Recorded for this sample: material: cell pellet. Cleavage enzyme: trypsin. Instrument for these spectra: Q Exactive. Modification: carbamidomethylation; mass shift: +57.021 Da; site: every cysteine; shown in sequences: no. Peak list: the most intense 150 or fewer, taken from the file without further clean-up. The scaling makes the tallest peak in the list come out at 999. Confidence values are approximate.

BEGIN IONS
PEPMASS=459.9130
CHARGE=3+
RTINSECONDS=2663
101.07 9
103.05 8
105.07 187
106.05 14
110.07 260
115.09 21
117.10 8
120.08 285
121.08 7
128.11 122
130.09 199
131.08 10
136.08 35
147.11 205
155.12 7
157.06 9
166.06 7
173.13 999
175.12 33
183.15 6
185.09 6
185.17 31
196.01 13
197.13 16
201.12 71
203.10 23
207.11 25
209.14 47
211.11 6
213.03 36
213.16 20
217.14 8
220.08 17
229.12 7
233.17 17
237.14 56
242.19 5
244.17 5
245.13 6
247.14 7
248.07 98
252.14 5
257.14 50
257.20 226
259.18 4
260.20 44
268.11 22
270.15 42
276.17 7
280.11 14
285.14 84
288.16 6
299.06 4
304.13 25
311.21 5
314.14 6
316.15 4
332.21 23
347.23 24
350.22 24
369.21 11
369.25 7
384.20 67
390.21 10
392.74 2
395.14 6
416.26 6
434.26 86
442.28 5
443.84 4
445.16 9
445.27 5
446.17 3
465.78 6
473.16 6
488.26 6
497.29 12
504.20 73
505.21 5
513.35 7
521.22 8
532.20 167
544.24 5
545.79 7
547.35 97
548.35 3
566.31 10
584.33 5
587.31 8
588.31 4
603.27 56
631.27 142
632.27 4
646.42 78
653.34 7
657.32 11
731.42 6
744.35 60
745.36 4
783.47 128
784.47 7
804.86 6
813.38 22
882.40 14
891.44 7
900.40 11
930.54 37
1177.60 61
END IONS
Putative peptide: SISCFHVISSLK
Confidence in the match: 0.99
Mods: only the fixed ones; Chemical formula: C61H100N16O18S; Theoretical neutral mass: 1376.7122 Da; Bonds covered: 10 of 11; Protein: Phosphoribosyltransferase domain-containing protein (HMPREF9195_00348, A0AA87TFJ7); Residues: 262-273; Observed mass: 1376.717 Da
Fragment assignments:
173.13  a2
120.08  immonium F
110.07  immonium H
147.11  y1
130.09  y1-NH3
532.20  int(SCFH)
783.47  y7
248.07  int(SC)
547.35  y5
434.26  y4
285.14  int(FH)
646.42  y6
201.12  b2
384.20  int(FHV)
1177.60  y10
237.14  int(HV)
257.14  int(FH-CO)
209.14  int(HV-CO)
260.20  y2
270.15  b3-H2O
930.54  y8
185.17  int(VI-CO)
350.22  int(HVI)
347.23  y3
813.38  b7-H2O
213.16  int(VI)
220.08  int(SC-CO)
497.29  int(FHVI)
445.16  int(CFH)
121.08  immonium F iso1
784.47  y7 iso1
545.79  y9(2+)
416.26  y4-H2O
288.16  b3
395.14  int(SCF)
465.78  y8(2+)
544.24  int(CFHV)
242.19  y2-H2O
446.17  int(CFH) iso1
548.35  y5 iso1